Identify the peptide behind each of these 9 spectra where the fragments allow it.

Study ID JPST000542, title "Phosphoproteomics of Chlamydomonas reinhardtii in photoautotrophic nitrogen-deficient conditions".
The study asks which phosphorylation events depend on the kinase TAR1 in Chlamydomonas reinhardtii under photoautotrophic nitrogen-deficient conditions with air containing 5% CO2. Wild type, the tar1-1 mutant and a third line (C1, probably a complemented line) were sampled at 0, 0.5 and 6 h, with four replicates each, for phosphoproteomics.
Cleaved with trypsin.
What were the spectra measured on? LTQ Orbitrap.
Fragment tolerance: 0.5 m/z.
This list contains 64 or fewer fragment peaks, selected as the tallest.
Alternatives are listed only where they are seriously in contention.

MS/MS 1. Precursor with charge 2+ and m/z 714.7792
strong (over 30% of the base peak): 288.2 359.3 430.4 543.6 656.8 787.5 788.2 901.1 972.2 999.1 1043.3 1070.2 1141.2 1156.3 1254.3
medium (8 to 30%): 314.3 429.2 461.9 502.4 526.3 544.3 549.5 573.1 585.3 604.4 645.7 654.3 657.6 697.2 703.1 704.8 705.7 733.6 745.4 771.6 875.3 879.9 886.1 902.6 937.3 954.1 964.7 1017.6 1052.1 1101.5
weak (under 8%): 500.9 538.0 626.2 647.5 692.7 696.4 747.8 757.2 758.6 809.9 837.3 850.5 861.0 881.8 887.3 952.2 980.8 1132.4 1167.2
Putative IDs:
#1 [Acetyl]-SS[Phospho]DDDDELAALR, probability 50%
#2 [Acetyl]-S[Phospho]SDDDDELAALR, probability 45%
Localization is not certain.
Fragment ions (best match): 288.2 y2+, 359.3 y3+, 430.4 y4+, 543.6 y5+, 787.5 y7+, 902.6 y8+, 1017.6 y9+, 1132.4 y10+, 757.2 b6+, 886.1 b7+, 999.1 b8+, 1070.2 b9+, 1141.2 b10+, 1254.3 b11+, 314.3 b3-H3PO4+, 429.2 b4-H3PO4+, 972.2 b9-H3PO4+, 1043.3 b10-H3PO4+, 1156.3 b11-H3PO4+

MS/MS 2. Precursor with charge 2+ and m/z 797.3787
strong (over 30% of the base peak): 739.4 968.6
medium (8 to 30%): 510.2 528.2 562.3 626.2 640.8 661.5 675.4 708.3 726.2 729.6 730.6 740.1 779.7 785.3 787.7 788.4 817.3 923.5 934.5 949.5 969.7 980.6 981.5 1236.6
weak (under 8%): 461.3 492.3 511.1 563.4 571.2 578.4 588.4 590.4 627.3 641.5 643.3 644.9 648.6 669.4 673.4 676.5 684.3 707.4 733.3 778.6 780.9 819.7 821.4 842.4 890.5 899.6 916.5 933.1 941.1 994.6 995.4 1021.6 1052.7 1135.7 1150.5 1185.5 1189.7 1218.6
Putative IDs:
#1 GAGGDTS[Phospho]PPLVSSQLK, probability 98%
Fragment ions: 562.3 y5+, 661.5 y6+, 968.6 y9+, 1135.7 y10+, 626.2 b7+, 1218.6 y11-H2O+, 528.2 b7-H3PO4+, 934.5 b11-H3PO4+, 1021.6 b12-H3PO4+, 1236.6 y11+ or b14-H3PO4+, 563.4 y5+ iso1, 969.7 y9+ iso1

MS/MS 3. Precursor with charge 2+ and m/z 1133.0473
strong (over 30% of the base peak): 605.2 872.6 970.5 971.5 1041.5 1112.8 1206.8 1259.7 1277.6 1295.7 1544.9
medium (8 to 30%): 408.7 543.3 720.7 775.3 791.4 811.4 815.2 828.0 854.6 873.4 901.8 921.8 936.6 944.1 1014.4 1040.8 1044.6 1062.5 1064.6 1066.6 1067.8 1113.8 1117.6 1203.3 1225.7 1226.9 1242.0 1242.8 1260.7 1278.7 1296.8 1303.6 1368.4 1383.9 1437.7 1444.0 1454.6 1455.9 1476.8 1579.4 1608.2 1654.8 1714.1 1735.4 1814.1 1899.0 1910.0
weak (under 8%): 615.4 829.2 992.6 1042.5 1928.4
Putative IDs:
#1 GSSGPPGATVASALAAPTS[Phospho]PAVYR, probability 75%
#2 GSSGPPGATVASALAAPT[Phospho]SPAVYR, probability 15%
Localization is not certain.
Fragment ions (best match): 605.2 y5+, 970.5 y8+, 1041.5 y9+, 1112.8 y10+, 1225.7 y11+, 1383.9 y13+, 1454.6 y14+, 1654.8 y16+, 828.0 y16++, 811.4 b10+, 1040.8 b13+, 1295.7 b16+, 775.3 y7-H3PO4+, 872.6 y8-H3PO4+, 1014.4 y10-H3PO4+, 1437.7 y14-NH3+, 1455.9 y15-H3PO4+, 1206.8 b15-H2O+, 1910.0 b22-H2O+, 854.6 a11+ or y17-H2O++, 971.5 y8+ iso1, 1042.5 y9+ iso1, 1113.8 y10+ iso1, 1226.9 y11+ iso1

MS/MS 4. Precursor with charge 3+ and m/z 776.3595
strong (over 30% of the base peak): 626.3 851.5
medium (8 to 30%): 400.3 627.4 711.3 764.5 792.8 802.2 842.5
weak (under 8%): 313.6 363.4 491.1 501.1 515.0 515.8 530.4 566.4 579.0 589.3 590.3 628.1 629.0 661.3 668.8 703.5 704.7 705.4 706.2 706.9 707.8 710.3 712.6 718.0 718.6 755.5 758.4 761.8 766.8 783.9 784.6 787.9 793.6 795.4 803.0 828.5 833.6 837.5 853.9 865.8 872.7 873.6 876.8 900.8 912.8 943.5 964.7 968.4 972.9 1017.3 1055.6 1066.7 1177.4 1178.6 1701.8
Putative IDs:
#1 TSAAGLGAGSTAGAGGS[Phospho]TFVPEPQR, probability 40%
#2 TSAAGLGAGSTAGAGGST[Phospho]FVPEPQR, probability 20%
#3 TSAAGLGAGS[Phospho]TAGAGGSTFVPEPQR, probability 10%
#4 T[Phospho]SAAGLGAGSTAGAGGSTFVPEPQR, probability 10%
Localization is not certain.
Fragment ions (best match): 400.3 y3+, 626.3 y5+, 363.4 y6++, 872.7 y7+, 501.1 b6+, 1701.8 b20+, 851.5 b20++, 755.5 b10-H2O+, 1055.6 b14-H2O+, 629.0 b17-H3PO4++, 668.8 b17-H2O++, 792.8 b19-H2O++, 842.5 b20-H2O++, 802.2 b19++ or b20-H3PO4++, 627.4 y5+ iso1

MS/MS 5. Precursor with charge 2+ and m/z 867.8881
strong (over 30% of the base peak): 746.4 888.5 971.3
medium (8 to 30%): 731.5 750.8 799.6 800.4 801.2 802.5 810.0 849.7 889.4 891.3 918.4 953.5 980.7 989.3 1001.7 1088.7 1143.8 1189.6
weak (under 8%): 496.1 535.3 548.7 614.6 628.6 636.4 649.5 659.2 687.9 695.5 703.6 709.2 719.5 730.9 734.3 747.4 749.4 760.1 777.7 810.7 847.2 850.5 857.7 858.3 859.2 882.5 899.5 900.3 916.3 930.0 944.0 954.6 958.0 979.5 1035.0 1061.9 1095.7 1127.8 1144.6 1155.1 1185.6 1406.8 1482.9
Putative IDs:
#1 S[Phospho]YSGATSLAAPSSGATAR, probability 55%
#2 SYS[Phospho]GATSLAAPSSGATAR, probability 35%
Localization is not certain.
Fragment ions (best match): 746.4 y8+, 888.5 y10+, 1001.7 y11+, 1088.7 y12+, 1189.6 y13+, 734.3 b7+, 918.4 b9+, 636.4 b7-H3PO4+, 749.4 b8-H3PO4+, 891.3 b10-H3PO4+, 971.3 b10-H2O+, 747.4 y8+ iso1, 889.4 y10+ iso1

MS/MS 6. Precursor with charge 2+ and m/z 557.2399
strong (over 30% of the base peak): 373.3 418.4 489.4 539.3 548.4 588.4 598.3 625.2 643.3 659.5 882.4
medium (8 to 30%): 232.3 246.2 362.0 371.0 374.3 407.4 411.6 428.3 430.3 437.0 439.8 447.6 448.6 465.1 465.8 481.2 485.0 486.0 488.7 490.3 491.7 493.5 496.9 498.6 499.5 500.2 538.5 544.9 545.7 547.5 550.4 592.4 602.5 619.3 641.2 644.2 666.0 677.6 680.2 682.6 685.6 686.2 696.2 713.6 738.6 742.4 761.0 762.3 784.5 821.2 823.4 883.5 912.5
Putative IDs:
#1 S[Phospho]DTAAVAWGR, probability 55%
#2 SDT[Phospho]AAVAWGR, probability 45%
Localization is not certain.
Fragment ions (best match): 232.3 y2+, 418.4 y3+, 489.4 y4+, 588.4 y5+, 659.5 y6+, 625.2 b6+, 882.4 b8+, 428.3 b5-H3PO4+, 598.3 b7-H3PO4+, 784.5 b8-H3PO4+, 548.4 prec-H2O++, 490.3 y4+ iso1, 883.5 b8+ iso1

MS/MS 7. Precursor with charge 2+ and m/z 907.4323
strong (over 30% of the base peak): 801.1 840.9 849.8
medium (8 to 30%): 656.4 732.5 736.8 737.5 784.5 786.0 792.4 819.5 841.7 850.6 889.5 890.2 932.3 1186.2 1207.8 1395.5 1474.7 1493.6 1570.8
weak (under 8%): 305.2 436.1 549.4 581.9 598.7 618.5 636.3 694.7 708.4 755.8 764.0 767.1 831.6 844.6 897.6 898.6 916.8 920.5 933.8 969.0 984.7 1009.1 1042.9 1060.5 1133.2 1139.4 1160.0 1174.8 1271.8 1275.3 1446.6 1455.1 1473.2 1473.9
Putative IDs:
#1 DKPTTLQLSGGS[Phospho]IDSSK, probability 75%
#2 DKPTTLQLS[Phospho]GGSIDSSK, probability 20%
Localization is not certain.
Fragment ions (best match): 549.4 y5+, 1271.8 y12+, 1473.9 y14+, 1570.8 y15+, 849.8 y16++, 656.4 b6+, 784.5 b7+, 897.6 b8+, 984.7 b9+, 618.5 y6-H3PO4+, 732.5 y8-H3PO4+, 819.5 y9-H3PO4+, 1060.5 y11-H3PO4+, 801.1 y16-H3PO4++, 840.9 y16-H2O++

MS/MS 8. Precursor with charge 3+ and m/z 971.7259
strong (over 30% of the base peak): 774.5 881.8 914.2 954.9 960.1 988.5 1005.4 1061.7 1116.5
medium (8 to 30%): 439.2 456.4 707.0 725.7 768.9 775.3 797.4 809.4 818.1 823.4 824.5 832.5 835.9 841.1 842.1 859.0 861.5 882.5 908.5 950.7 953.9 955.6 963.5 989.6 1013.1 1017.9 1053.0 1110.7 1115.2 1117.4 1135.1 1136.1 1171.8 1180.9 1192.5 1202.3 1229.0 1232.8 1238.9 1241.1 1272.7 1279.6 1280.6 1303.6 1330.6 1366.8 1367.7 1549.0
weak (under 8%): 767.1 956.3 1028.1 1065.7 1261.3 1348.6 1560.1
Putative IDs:
#1 DDTVM[Oxidation]SHSVFGSSPM[Oxidation]AVQGSSGYDS[Phospho]PR, probability 35%
#2 DDTVM[Oxidation]SHSVFGSSPM[Oxidation]AVQGSS[Phospho]GYDSPR, probability 35%
#3 DDTVM[Oxidation]SHSVFGSSPM[Oxidation]AVQGS[Phospho]SGYDSPR, probability 20%
Localization is not certain.
Fragment ions (best match): 439.2 y3+, 774.5 y6+, 1005.4 y9+, 1232.8 y11+, 1303.6 y12+, 818.1 y15++, 963.5 y18++, 1013.1 y19++, 988.5 b9+, 1192.5 b11+, 1279.6 b12+, 1366.8 b13+, 1180.9 b23++, 456.4 y4-H3PO4+, 1348.6 b13-H2O+, 832.5 b16-H2O++, 1061.7 b21-H2O++, 1171.8 b23-H2O++, 1272.7 b25-H3PO4++, 861.5 y7+ or y16++, 954.9 b18++ or y18-H2O++, 775.3 y6+ iso1, 989.6 b9+ iso1, 1367.7 b13+ iso1

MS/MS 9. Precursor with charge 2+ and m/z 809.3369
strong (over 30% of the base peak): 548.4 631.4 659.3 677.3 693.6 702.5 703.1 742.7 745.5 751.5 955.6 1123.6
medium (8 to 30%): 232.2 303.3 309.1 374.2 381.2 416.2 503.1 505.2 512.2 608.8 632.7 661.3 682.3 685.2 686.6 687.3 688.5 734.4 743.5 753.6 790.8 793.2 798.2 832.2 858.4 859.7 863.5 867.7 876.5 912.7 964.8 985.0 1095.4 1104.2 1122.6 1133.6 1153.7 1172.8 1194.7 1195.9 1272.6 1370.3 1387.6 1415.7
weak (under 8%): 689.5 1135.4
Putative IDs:
#1 S[Phospho]SVAAS[Phospho]PLGGEQAAGR, probability 70%
#2 SS[Phospho]VAAS[Phospho]PLGGEQAAGR, probability 25%
Localization is not certain.
Fragment ions (best match): 232.2 y2+, 303.3 y3+, 374.2 y4+, 631.4 y6+, 745.5 y8+, 858.4 y9+, 955.6 y10+, 1122.6 y11+, 682.3 y14++, 548.4 y12-H3PO4++